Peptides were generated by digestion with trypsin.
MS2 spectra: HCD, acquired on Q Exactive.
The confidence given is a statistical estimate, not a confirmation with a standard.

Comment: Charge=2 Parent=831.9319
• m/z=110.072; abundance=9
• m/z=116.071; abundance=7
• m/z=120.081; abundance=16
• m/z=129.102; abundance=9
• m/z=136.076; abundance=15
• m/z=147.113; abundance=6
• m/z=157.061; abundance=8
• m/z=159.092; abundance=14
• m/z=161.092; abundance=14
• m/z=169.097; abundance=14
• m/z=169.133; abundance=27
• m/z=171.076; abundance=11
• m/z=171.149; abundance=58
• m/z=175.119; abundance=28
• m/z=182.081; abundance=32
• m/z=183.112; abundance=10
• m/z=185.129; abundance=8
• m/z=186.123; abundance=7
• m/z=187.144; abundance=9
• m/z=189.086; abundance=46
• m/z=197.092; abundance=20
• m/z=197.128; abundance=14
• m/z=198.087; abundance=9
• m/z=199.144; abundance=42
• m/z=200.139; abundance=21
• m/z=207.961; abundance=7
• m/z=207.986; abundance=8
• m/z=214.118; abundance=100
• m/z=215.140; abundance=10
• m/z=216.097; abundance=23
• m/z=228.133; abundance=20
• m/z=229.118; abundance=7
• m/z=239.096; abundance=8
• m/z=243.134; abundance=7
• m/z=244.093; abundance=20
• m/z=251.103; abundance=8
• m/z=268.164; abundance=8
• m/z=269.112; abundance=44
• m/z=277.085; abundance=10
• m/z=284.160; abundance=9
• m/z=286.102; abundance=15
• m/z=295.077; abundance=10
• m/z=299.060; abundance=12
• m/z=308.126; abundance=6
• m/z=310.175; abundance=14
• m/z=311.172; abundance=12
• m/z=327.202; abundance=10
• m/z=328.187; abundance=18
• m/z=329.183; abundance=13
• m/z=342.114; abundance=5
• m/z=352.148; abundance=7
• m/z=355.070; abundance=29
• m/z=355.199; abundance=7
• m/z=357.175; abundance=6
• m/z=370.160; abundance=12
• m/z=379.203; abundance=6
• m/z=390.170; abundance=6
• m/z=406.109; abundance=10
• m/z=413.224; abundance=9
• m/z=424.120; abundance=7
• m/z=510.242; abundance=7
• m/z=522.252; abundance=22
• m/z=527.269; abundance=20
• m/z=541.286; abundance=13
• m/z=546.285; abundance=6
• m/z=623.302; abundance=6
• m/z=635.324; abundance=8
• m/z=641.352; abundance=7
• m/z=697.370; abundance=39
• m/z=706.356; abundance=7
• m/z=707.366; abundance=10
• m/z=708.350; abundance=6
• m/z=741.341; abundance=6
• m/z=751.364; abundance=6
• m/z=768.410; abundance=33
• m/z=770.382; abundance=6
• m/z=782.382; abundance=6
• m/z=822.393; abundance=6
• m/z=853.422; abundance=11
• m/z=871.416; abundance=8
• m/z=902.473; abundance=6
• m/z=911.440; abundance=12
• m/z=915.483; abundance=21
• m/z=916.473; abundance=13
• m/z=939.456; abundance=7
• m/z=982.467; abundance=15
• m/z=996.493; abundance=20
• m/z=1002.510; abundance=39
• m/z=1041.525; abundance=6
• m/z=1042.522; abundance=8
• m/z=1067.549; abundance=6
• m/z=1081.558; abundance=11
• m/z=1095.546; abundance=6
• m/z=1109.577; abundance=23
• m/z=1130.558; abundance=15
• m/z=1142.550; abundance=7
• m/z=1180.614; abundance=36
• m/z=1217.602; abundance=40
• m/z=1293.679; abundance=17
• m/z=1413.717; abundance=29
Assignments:
* 182.08 = y1
* 269.11 = y2
* 370.16 = y3
* 782.38 = y14++
* 199.14 = b2
* 328.19 = b3
* 546.29 = b5
* 939.46 = b8
* 996.49 = b9
* 1109.58 = b10
* 1180.61 = b11
* 1293.68 = b12
* 251.10 = y2-H2O
* 352.15 = y3-H2O
* 310.18 = b3-H2O
* 171.15 = a2
* 110.07 = imm H
* 120.08 = imm F
* 136.08 = imm Y
Ranked matches:
* VVEFAQQHGIAITSY, 99%
Modifications: none
Calculated monoisotopic mass: 1661.8413 Da
Share of listed intensity explained: 26%
Bonds covered: 11 of 14
Neutral mass: 1661.849 Da
Peptide ends: one end was not made by the enzyme
Residues the ladder does not order: F4-A5, Q6-H8